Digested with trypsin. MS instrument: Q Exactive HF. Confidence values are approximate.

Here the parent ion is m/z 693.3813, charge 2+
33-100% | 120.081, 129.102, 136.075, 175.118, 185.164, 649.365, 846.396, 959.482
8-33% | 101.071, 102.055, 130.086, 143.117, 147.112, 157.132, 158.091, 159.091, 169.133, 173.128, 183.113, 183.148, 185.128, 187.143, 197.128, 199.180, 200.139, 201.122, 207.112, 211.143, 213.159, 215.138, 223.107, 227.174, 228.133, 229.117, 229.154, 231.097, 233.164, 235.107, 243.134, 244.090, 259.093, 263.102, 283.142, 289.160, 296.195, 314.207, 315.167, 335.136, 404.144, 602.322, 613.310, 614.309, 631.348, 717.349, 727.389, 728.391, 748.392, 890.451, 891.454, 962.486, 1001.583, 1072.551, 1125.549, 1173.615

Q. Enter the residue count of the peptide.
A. 12 amino acid residues.

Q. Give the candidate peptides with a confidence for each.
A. VLTLLEDLAENR
Reliability: 99%

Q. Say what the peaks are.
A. imm(E) at 102.055, y1-NH3 at 158.091, y1 at 175.118, a2 at 185.164, b2 at 213.159, y2 at 289.160, b3-H2O at 296.195, b3 at 314.207, y5 at 602.322, y6 at 717.349, y7 at 846.396, y8 at 959.482, y9 at 1072.551, y10 at 1173.615